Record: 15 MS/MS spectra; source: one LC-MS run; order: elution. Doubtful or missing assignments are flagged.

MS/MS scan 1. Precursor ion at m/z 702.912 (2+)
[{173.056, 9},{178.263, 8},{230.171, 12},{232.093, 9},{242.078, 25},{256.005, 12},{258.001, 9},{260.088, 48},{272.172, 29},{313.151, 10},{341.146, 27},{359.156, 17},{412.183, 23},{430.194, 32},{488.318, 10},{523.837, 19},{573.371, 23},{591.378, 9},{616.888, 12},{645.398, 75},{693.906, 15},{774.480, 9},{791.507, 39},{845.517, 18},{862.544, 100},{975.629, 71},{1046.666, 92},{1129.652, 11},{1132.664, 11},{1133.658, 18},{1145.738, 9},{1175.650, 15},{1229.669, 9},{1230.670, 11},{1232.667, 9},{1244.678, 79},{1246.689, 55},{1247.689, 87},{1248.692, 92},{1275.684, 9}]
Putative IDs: {"DGSVAIASK[+304.2071]PR": "high, 99%"}
Molecular formula: C54[13C]7H106N16[15N]2O19
Assignments: [(272.172, "y2"), (791.507, "y4"), (862.544, "y5"), (975.629, "y6"), (488.318, "y6++"), (1046.666, "y7"), (523.837, "y7++"), (1145.738, "y8"), (573.371, "y8++"), (616.888, "y9++"), (645.398, "y10++"), (173.056, "b2"), (260.088, "b3"), (359.156, "b4"), (430.194, "b5"), (1133.658, "b9"), (774.480, "y4-NH3"), (845.517, "y5-NH3"), (242.078, "b3-H2O"), (341.146, "b4-H2O"), (412.183, "b5-H2O"), (232.093, "a3"), (693.906, "prec-H2O++"), (591.378, "int(ASK[+304.2071])")]

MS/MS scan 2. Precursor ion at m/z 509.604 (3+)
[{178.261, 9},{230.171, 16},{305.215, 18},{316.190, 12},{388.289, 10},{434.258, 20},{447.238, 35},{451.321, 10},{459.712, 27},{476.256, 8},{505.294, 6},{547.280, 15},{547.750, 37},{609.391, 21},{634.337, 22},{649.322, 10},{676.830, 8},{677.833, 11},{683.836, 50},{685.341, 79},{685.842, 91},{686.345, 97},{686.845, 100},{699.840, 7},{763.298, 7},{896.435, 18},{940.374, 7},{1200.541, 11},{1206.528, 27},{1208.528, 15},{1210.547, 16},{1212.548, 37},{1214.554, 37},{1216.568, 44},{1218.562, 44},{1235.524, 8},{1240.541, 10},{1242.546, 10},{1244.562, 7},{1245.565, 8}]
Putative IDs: {"[+304.2071]-EAEFDASK[+304.2071] with a sodium ion in place of a proton (+21.982 Da); the site is not settled": "low, 40%"}
Assignments: [(451.321, "y1"), (609.391, "y3"), (447.238, "y5++"), (547.280, "y7++"), (434.258, "b1"), (505.294, "b2"), (634.337, "b3"), (305.215, "intact tag")]

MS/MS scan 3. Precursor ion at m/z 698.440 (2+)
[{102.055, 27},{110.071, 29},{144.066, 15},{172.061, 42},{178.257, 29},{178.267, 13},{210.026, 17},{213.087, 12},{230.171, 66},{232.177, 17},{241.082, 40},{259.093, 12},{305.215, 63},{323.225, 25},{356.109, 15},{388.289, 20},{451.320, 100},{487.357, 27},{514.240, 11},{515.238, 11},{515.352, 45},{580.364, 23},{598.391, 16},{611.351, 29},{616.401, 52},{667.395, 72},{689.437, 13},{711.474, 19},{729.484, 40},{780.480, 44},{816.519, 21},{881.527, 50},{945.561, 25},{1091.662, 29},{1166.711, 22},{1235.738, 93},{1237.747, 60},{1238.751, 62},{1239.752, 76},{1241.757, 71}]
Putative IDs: {"[+304.2071]-PLTLSEK[+304.2071]": "high, 98%"}
Molecular formula: C51[13C]14H112N10[15N]4O18
Assignments: [(451.320, "y1"), (580.364, "y2"), (667.395, "y3"), (780.480, "y4"), (881.527, "y5"), (515.352, "b2"), (616.401, "b3"), (729.484, "b4"), (816.519, "b5"), (945.561, "b6"), (598.391, "b3-H2O"), (711.474, "b4-H2O"), (487.357, "a2"), (689.437, "prec-H2O++"), (102.055, "imm. E"), (305.215, "intact tag")]

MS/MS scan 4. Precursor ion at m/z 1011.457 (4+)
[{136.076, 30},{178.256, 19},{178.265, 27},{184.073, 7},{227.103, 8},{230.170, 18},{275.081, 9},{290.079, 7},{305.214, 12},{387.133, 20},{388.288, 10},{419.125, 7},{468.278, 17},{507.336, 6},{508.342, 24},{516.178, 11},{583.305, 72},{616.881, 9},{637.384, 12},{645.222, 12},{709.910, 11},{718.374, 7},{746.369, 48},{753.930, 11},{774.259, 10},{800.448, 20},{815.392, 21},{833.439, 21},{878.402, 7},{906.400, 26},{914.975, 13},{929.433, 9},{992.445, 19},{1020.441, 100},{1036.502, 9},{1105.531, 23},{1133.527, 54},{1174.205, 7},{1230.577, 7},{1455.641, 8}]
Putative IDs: {"[+304.2071]-YDYC[+57.0215]NIPEC[+57.0215]EEEC[+57.0215]M[+15.9949]YC[+57.0215]SGEK[+304.2071]YEGK[+304.2071] isolated at M+1": "fairly high, 90%", "[+304.2071]-YDYC[+57.0215]NIP[+15.9949]EC[+57.0215]EEEC[+57.0215]MYC[+57.0215]SGEK[+304.2071]YEGK[+304.2071] isolated at M+1": "very low, 5%"}
These differ only in where the modification sits.
Molecular formula: C153[13C]21H260N34[15N]6O59S5
Assignments (best match): [(508.342, "y2"), (637.384, "y3"), (800.448, "y4"), (616.881, "y5++"), (709.910, "y7++"), (833.439, "y9++"), (914.975, "y10++"), (468.278, "b1"), (583.305, "b2"), (746.369, "b3"), (906.400, "b4"), (1020.441, "b5"), (1133.527, "b6"), (1230.577, "b7"), (718.374, "a3"), (878.402, "a4"), (992.445, "a5"), (1105.531, "a6"), (227.103, "int(PE)"), (275.081, "int(C[+57.0215]N)"), (290.079, "int(EC[+57.0215])"), (387.133, "int(PEC[+57.0215])"), (419.125, "int(EC[+57.0215]E)"), (516.178, "int(PEC[+57.0215]E)"), (645.222, "int(PEC[+57.0215]EE)"), (774.259, "int(PEC[+57.0215]EEE)"), (136.076, "imm. Y"), (305.214, "intact tag")]

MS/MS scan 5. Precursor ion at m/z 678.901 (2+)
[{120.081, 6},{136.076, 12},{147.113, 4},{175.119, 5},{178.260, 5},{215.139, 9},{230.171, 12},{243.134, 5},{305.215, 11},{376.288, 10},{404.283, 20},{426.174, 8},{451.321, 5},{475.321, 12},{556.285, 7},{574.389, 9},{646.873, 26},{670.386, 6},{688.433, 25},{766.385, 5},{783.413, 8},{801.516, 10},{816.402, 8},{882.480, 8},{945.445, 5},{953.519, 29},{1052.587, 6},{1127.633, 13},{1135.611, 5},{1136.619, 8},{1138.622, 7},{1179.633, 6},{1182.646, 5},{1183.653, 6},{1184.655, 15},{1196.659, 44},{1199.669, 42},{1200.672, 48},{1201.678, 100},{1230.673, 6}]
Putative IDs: {"[+304.2071]-VAVNILNN[-17.0265]GR": "very low, 35%", "[+304.2071]-VAVNILN[-17.0265]NGR": "very low, 35%"}
These differ only in where the modification sits.
Assignments (best match): [(175.119, "y1"), (556.285, "y5"), (783.413, "y7"), (882.480, "y8"), (953.519, "y9"), (404.283, "b1"), (475.321, "b2"), (574.389, "b3"), (688.433, "b4"), (801.516, "b5"), (426.174, "y4-NH3"), (766.385, "y7-NH3"), (376.288, "a1"), (670.386, "prec-NH3++"), (305.215, "intact tag")]

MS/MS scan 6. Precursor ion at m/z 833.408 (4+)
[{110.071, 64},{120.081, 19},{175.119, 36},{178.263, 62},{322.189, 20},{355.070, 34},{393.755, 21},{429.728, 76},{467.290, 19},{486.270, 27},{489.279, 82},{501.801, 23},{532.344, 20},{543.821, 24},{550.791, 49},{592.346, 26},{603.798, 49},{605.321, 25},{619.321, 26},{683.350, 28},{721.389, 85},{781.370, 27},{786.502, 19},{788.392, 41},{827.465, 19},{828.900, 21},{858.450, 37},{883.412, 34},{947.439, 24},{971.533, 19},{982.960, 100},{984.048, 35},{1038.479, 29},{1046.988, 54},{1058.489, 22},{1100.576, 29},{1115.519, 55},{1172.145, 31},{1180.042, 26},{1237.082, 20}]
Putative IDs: {"[+304.2071]-GVMEHLEHQAQGFPEEFRDSPDVTNR isolated at M+1": "high, 99%"}
Molecular formula: C137[13C]7H218N40[15N]2O47S
Assignments: [(175.119, "y1"), (489.279, "y4"), (788.392, "y7"), (603.798, "y10++"), (781.370, "y13++"), (883.412, "y15++"), (947.439, "y16++"), (982.960, "y17++"), (1046.988, "y18++"), (1115.519, "y19++"), (1180.042, "y20++"), (592.346, "b3"), (721.389, "b4"), (858.450, "b5"), (429.728, "b5++"), (971.533, "b6"), (486.270, "b6++"), (1100.576, "b7"), (550.791, "b7++"), (619.321, "b8++"), (683.350, "b9++"), (1038.479, "y18-NH3++"), (828.900, "prec-NH3++++"), (110.071, "imm. H"), (120.081, "imm. F")]

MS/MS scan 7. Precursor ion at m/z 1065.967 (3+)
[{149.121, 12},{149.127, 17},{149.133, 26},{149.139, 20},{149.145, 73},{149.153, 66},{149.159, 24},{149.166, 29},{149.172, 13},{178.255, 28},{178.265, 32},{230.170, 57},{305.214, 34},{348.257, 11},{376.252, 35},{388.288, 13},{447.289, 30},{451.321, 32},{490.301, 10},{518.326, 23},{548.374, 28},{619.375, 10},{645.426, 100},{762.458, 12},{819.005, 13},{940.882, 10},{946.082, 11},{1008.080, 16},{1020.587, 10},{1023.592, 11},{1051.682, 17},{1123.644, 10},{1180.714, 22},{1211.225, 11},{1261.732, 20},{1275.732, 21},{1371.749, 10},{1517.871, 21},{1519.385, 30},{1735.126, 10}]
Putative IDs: {"[+304.2071]-AAATK[+304.2071]EPVFIPRPGITYEPPK[+304.2071] isolated at M+1": "high, 99%"}
Molecular formula: C131[13C]21H243N29[15N]6O38
Assignments: [(451.321, "y1"), (548.374, "y2"), (645.426, "y3"), (1008.080, "y15++"), (376.252, "b1"), (447.289, "b2"), (518.326, "b3"), (619.375, "b4"), (1051.682, "b5"), (1180.714, "b6"), (762.458, "b9++"), (819.005, "b10++"), (1275.732, "b18++"), (348.257, "a1"), (305.214, "intact tag")]

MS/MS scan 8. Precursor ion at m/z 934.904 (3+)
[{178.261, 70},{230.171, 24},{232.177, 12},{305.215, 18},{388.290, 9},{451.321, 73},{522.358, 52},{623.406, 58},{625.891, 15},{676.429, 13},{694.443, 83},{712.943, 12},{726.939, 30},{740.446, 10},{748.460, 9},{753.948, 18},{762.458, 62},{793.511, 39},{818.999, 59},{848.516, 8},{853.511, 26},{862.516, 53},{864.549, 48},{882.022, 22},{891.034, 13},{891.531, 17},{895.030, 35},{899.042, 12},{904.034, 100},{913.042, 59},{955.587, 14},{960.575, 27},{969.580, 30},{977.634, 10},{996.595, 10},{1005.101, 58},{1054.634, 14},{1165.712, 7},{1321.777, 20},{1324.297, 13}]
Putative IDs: {"[+304.2071]-RK[+304.2071]EVETTALSTIAVATAK[+304.2071] isolated at M+1": "high, 99%"}
Molecular formula: C105[13C]21H220N26[15N]6O37
Assignments: [(451.321, "y1"), (522.358, "y2"), (623.406, "y3"), (694.443, "y4"), (793.511, "y5"), (864.549, "y6"), (977.634, "y7"), (1165.712, "y9"), (625.891, "b5++"), (726.939, "b7++"), (762.458, "b8++"), (818.999, "b9++"), (862.516, "b10++"), (913.042, "b11++"), (969.580, "b12++"), (1005.101, "b13++"), (1054.634, "b14++"), (676.429, "y4-H2O"), (753.948, "b8-NH3++"), (853.511, "b10-H2O++"), (904.034, "b11-H2O++"), (960.575, "b12-H2O++"), (996.595, "b13-NH3++"), (305.215, "intact tag")]

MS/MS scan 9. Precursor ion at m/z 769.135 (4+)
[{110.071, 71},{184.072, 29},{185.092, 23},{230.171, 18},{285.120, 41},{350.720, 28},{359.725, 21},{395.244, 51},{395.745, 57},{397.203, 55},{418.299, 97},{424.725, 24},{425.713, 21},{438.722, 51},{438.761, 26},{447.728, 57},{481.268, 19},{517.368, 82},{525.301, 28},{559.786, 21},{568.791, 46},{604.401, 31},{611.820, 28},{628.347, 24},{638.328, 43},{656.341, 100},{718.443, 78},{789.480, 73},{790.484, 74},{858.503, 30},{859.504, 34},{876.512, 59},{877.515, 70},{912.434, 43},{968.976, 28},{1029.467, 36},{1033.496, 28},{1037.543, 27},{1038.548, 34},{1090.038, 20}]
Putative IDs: {"[+304.2071]-YGMHTLEISK[+304.2071]C[+57.0215]DFEDTAQYR isolated at M+1": "fairly high, 90%"}
Molecular formula: C122[13C]14H208N30[15N]4O42S2
Assignments: [(638.328, "y5"), (1029.467, "y8"), (912.434, "y12++"), (968.976, "y13++"), (1033.496, "y14++"), (1090.038, "y15++"), (525.301, "b2"), (656.341, "b3"), (397.203, "b4++"), (447.728, "b5++"), (568.791, "b7++"), (438.722, "b5-H2O++"), (559.786, "b7-H2O++"), (628.347, "a3"), (110.071, "imm. H")]

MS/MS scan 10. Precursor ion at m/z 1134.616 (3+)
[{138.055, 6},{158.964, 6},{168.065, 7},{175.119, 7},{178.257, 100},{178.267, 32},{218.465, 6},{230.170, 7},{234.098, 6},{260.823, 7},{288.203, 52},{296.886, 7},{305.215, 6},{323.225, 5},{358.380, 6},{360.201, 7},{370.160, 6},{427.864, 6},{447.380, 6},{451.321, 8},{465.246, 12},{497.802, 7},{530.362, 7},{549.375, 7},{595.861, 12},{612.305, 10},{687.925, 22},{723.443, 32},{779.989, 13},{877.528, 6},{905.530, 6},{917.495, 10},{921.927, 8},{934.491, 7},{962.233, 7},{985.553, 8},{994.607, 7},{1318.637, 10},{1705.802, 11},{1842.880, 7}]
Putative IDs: {"[+304.2071]-C[+57.0215]PK[+304.2071]PVIAAIHGGC[+57.0215]IGGGVDLVSAC[+57.0215]DIR isolated at M+1": "fairly high, 90%"}
Molecular formula: C134[13C]14H248N38[15N]4O42S3
Assignments: [(175.119, "y1"), (288.203, "y2"), (1318.637, "y13"), (1705.802, "y17"), (1842.880, "y18"), (921.927, "y18++"), (465.246, "b1"), (994.607, "b3"), (497.802, "b3++"), (595.861, "b5++"), (687.925, "b7++"), (723.443, "b8++"), (779.989, "b9++"), (905.530, "b12++"), (985.553, "b13++"), (530.362, "int(PK[+304.2071])"), (305.215, "intact tag")]

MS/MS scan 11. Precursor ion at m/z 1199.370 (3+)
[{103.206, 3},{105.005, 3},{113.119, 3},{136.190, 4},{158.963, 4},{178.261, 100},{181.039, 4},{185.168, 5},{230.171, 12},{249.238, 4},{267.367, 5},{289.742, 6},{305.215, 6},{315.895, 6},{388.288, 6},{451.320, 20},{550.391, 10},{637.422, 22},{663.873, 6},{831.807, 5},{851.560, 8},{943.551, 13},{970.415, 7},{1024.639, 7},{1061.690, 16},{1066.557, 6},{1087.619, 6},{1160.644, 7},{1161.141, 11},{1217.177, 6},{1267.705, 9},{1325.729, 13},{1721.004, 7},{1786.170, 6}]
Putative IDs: {"[+304.2071]-SK[+304.2071]EAWDAGK[+304.2071]FASEITPITISVK[+304.2071] isolated at M+1": "fairly high, 90%"}
Molecular formula: C140[13C]28H272N30[15N]8O46
Assignments: [(451.320, "y1"), (550.391, "y2"), (637.422, "y3"), (851.560, "y5"), (1061.690, "y7"), (1024.639, "b4"), (1325.729, "b6"), (943.551, "b9++"), (1160.644, "b13++"), (1217.177, "b14++"), (1267.705, "b15++"), (1087.619, "b12-NH3++"), (305.215, "intact tag"), (1161.141, "b13++ 13C")]

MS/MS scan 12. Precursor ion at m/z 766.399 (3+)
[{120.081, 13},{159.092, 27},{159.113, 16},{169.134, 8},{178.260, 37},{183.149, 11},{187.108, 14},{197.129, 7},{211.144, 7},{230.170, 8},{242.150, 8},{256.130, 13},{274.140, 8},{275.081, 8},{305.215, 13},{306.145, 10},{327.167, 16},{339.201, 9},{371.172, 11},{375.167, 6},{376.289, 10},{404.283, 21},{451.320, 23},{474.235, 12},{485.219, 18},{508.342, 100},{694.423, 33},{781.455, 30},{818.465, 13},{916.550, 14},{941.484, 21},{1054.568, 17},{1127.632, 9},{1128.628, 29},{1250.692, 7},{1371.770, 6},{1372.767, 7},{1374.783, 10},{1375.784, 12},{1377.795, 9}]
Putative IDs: {"SVSAFAPIC[+57.0215]NPVLC[+57.0215]SWGK[+304.2071]": "high, 99%"}
Molecular formula: C97[13C]7H162N24[15N]2O28S2
Assignments: [(451.320, "y1"), (508.342, "y2"), (694.423, "y3"), (781.455, "y4"), (941.484, "y5"), (1054.568, "y6"), (1250.692, "y8"), (187.108, "b2"), (274.140, "b3"), (339.201, "y3-NH3++"), (256.130, "b3-H2O"), (327.167, "b4-H2O"), (474.235, "b5-H2O"), (159.113, "a2"), (169.134, "int(PV-CO)"), (183.149, "int(PI-CO)"), (197.129, "int(PV)"), (211.144, "int(PI)"), (275.081, "int(C[+57.0215]N)"), (306.145, "int(SAF)"), (371.172, "int(PIC[+57.0215])"), (485.219, "int(PIC[+57.0215]N)"), (120.081, "imm. F"), (159.092, "imm. W"), (305.215, "intact tag")]

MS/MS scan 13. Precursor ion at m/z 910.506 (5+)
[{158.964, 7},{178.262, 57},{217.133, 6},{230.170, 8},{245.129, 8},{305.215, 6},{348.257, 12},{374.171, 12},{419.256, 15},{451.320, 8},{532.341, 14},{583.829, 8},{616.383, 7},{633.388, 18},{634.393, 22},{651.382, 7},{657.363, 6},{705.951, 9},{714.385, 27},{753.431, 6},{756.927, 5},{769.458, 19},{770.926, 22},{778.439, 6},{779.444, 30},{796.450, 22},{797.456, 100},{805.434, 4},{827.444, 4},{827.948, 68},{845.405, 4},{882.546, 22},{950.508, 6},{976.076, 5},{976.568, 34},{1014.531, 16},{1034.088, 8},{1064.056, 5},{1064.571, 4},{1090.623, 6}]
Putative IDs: {"[+304.2071]-LTRPGSSYFNLNPFEVLQIDPEVTDEEIK[+304.2071]K[+304.2071]R isolated at M+1": "fairly high, 85%", "[+304.2071]-LTRPGSSYFNLNPFEVLQ[+0.9840]IDPEVTDEEIK[+304.2071]K[+304.2071]R": "very low, 5%"}
The extra dalton could be deamidation or an isotope peak.
Molecular formula: C187[13C]21H331N45[15N]6O61
Assignments (best match): [(705.951, "y6++"), (976.568, "y11++"), (651.382, "y11+++"), (1034.088, "y12++"), (1090.623, "y13++"), (583.829, "b8++"), (657.363, "b9++"), (714.385, "b10++"), (770.926, "b11++"), (827.948, "b12++"), (1014.531, "b15++"), (1064.056, "b16++"), (374.171, "int(PFE)"), (305.215, "intact tag")]

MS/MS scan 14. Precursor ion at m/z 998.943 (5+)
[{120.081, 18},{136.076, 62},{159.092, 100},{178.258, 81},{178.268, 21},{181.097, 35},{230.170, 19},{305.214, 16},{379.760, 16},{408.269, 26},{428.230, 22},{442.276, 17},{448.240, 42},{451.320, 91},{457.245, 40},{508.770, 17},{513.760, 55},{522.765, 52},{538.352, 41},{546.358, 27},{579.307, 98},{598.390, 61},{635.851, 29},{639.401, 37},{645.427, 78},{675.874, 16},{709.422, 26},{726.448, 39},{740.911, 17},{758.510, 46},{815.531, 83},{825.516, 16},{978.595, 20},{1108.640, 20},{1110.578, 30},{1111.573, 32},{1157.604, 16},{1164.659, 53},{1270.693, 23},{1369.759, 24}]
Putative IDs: {"[+304.2071]-HQQQSMLLVPMDSP[+15.9949]GITVIRPLSVFGLEDPPGGFAEVQFK[+304.2071] isolated at M+1": "low, 40%", "[+304.2071]-HQQQSMLLVPM[+15.9949]DSPGITVIRPLSVFGLEDPPGGFAEVQFK[+304.2071] isolated at M+1": "very low, 35%", "[+304.2071]-HQQQSMLLVPMDSPGITVIRPLSVFGLEDPP[+15.9949]GGFAEVQFK[+304.2071] isolated at M+1": "very low, 5%"}
These differ only in where the modification sits.
Assignments (best match): [(451.320, "y1"), (598.390, "y2"), (726.448, "y3"), (825.516, "y4"), (740.911, "y11++"), (442.276, "b1"), (457.245, "b5++"), (522.765, "b6++"), (1157.604, "b7"), (579.307, "b7++"), (1270.693, "b8"), (635.851, "b8++"), (1369.759, "b9"), (709.422, "y3-NH3"), (448.240, "b5-H2O++"), (513.760, "b6-H2O++"), (120.081, "imm. F"), (305.214, "intact tag")]

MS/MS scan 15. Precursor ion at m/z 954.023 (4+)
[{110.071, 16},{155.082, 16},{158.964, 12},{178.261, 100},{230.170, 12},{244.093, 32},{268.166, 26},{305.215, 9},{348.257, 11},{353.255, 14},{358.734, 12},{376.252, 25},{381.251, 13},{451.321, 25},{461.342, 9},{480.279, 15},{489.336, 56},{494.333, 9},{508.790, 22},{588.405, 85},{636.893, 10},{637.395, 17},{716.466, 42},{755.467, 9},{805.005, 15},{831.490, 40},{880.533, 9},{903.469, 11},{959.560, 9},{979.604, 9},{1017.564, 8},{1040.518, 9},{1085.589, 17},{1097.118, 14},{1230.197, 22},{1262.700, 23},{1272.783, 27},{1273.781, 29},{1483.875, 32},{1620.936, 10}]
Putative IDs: {"[+304.2071]-AIVQDQGC[+57.0215]LP[+15.9949]GLILFMDHPNPPVVHSALLALR isolated at M+1": "low, 60%", "[+304.2071]-AIVQDQGC[+57.0215]LPGLILFM[+15.9949]DHPNPPVVHSALLALR isolated at M+1": "very low, 30%"}
These differ only in where the modification sits.
Assignments (best match): [(880.533, "y8"), (979.604, "y9"), (1272.783, "y12"), (636.893, "y12++"), (1483.875, "y14"), (1620.936, "y15"), (376.252, "b1"), (489.336, "b2"), (588.405, "b3"), (716.466, "b4"), (831.490, "b5"), (348.257, "a1"), (461.342, "a2"), (244.093, "int(QD)"), (110.071, "imm. H"), (305.215, "intact tag"), (637.395, "y12++ 13C"), (1273.781, "y12 13C")]

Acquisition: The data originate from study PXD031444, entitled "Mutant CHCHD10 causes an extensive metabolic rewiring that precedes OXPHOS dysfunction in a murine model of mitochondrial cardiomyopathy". The sample was prepared from Mus musculus. Digest: trypsin. The peptide ions were fragmented by HCD; the mass spectrometer was Orbitrap Fusion Lumos.